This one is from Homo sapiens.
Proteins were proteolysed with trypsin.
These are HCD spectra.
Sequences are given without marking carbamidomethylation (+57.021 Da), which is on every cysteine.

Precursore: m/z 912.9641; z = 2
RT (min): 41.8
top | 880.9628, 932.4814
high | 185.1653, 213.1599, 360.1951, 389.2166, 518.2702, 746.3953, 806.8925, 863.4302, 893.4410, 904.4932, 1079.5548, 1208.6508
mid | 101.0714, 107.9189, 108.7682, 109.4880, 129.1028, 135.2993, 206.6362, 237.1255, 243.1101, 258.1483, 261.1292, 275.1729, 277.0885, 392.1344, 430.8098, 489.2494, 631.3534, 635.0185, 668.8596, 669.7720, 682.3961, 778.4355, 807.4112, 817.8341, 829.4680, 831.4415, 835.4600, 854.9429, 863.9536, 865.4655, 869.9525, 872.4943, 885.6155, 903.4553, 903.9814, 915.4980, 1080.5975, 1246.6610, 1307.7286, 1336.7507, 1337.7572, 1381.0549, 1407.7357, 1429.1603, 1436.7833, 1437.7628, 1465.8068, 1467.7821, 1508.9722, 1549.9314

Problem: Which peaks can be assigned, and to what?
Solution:
* 275.17 = y2
* 389.22 = y3
* 631.35 = y5
* 932.48 = y8
* 1079.55 = y9
* 668.86 = y11²⁺
* 806.89 = y13²⁺
* 863.43 = y14²⁺
* 213.16 = b2
* 360.20 = b3
* 893.44 = b7
* 129.10 = y1-H2O
* 258.15 = y2-NH3
* 185.17 = a2
* 880.96 = precursor-CH4SO²⁺
* 101.07 = imm Q

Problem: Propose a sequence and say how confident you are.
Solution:
  VLM[Oxidation]EKEFPGFLENQK	99%

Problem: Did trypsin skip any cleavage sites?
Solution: 1 left uncut: after K5.

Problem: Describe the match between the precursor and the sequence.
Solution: The m/z calculates to 912.9637, so the error is +0.5 ppm.

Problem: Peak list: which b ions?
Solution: b2, b3 and b7.